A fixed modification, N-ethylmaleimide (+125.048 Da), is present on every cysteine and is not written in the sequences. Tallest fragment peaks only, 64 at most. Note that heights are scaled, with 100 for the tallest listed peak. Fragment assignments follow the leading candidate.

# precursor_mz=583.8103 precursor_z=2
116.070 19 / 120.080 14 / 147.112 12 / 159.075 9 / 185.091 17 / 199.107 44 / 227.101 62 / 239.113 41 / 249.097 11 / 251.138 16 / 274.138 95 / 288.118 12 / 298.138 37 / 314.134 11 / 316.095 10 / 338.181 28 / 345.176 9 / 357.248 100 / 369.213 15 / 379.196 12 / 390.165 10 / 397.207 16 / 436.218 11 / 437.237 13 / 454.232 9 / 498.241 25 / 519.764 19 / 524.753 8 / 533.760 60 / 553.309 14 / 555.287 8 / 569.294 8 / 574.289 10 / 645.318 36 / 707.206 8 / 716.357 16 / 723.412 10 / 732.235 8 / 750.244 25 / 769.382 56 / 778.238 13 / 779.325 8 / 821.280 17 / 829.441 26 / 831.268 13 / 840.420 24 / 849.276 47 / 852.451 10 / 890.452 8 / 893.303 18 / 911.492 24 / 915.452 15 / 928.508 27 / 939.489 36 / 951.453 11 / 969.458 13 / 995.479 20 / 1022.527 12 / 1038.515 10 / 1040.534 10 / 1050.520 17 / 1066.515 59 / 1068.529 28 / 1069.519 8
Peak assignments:
  147.112 y1
  645.318 y6
  716.357 y7
  829.441 y8
  928.508 y9
  239.113 b2
  338.181 b3
  345.176 y3-17
Rank 1: THVIAPGEQSK, near certain
PTMs: none | Chemical formula: C50H83N15O17 | Calculated monoisotopic mass: 1165.6091 Da | Precursor error: -2.6 ppm | Matched intensity: 14% | Bonds covered: 5 of 10 | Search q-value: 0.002 | Measured neutral mass: 1165.606 Da

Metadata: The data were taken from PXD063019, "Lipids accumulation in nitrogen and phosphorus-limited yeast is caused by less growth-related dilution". Organisms in this study: Yarrowia lipolytica and Rhodotorula toruloides. Conditions of this sample: strain: IFO0880; material: cells; method: label-free data-dependent acquisition, Orbitrap Fusion Lumos. Protein digestion was performed with trypsin. Precursors were fragmented using HCD.